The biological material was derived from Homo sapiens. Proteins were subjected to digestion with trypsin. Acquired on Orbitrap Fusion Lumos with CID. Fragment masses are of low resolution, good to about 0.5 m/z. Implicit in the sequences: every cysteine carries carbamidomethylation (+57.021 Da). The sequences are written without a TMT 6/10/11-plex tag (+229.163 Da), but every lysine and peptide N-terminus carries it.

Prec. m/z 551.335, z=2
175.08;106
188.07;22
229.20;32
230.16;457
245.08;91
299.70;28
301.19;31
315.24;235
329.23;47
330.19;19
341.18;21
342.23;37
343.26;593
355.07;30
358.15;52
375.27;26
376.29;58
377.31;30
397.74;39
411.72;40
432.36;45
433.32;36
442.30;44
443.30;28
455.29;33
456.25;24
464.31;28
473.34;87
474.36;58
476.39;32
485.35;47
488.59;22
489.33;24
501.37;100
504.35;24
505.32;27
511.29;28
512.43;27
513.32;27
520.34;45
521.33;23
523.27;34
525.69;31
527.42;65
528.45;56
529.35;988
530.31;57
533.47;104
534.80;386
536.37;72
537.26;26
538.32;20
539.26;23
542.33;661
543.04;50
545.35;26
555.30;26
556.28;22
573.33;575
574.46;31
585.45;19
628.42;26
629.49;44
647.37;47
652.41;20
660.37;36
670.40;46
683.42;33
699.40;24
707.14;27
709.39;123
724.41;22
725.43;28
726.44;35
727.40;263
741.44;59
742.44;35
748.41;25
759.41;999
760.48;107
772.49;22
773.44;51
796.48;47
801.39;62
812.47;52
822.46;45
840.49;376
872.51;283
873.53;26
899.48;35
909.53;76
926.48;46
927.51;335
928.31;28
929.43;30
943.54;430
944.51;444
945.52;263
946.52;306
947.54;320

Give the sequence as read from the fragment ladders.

At charge 2+, a precursor m/z of 551.335 gives a neutral mass of 1100.655 Da.

y ions in order from the C-terminus, measured from water plus a proton (19.018):
y1 175.08: +156.06 = R
y3 375.27: +200.19 = tentatively A + E, or L/I + S, or T + V, order unknown
y5 573.33: +198.06 = tentatively P + T, or V + V, order unknown
y6 759.41: +186.08 = W
From the final y ion to the full peptide (MH+): 342.25 = L/I with the terminal +229.16

For the b series, read from the N-terminus and start from a proton (1.007):
b1 343.26: +342.25 = L/I with the terminal +229.16
b2 529.35: +186.09 = W
b4 727.40: +198.05 = tentatively P + T, or V + V, order unknown
b5 840.49: +113.09 = L/I
b6 927.51: +87.02 = S
Going from the last b ion to the whole peptide (MH+ minus water): 156.14 = R

Sequence with mass gaps: LW[198.05 Da]LSR. L stands for leucine or isoleucine, which have the same mass.

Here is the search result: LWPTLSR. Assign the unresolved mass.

198.05 = PT (calculated 198.100)
Total: 1100.655 Da calculated, 1100.655 Da from the precursor.

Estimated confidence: confident, 99%
Annotation:
- y1, 175.08
- y2-NH3, 245.08
- a1, 315.24
- b1, 343.26
- y3-NH3, 358.15
- y3, 375.27
- a2, 501.37
- b2-H2O, 511.29
- b2, 529.35
- b2 iso1, 530.31
- prec-H2O^2, 542.33
- y5-H2O, 555.30
- y5, 573.33
- y5 iso1, 574.46
- b4-H2O, 709.39
- b4, 727.40
- y6, 759.41
- y6 iso1, 760.48
- b5-H2O, 822.46
- b5, 840.49
- b6-H2O, 909.53
- b6, 927.51